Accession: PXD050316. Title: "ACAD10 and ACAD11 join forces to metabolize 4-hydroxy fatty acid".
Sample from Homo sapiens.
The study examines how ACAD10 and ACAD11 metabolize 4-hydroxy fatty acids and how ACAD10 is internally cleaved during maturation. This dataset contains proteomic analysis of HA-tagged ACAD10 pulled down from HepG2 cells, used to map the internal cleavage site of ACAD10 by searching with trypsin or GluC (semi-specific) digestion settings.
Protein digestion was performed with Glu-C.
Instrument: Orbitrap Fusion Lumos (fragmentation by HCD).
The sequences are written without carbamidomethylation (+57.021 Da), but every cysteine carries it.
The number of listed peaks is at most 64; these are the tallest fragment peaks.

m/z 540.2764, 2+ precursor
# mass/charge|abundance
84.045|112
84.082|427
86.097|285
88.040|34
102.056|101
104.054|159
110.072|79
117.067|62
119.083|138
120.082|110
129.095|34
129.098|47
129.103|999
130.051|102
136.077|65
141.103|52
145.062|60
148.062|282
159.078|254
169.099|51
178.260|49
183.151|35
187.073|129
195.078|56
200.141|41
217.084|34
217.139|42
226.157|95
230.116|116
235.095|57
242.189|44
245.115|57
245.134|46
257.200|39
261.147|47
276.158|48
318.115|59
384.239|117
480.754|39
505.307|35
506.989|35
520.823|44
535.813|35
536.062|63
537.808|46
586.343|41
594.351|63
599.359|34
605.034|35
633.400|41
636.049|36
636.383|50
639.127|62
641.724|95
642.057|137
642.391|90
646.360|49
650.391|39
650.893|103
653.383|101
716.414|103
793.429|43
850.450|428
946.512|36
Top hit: TQGFQRTLE, 0.98
Modified residues: none
Molecular formula: C46H74N14O16
Theoretical neutral mass: 1078.5407 Da
Explained intensity: 27%
Bond coverage: 5 of 8
Precursor neutral mass: 1078.538 Da
Assigned peaks: 148.062 y1 | 261.147 y2 | 646.360 y5 | 793.429 y6 | 850.450 y7 | 230.116 b2 | 130.051 y1-H2O | 480.754 y8-H2O++ | 84.045 imm E-H2O | 86.097 imm L/I | 102.056 imm E | 120.082 imm F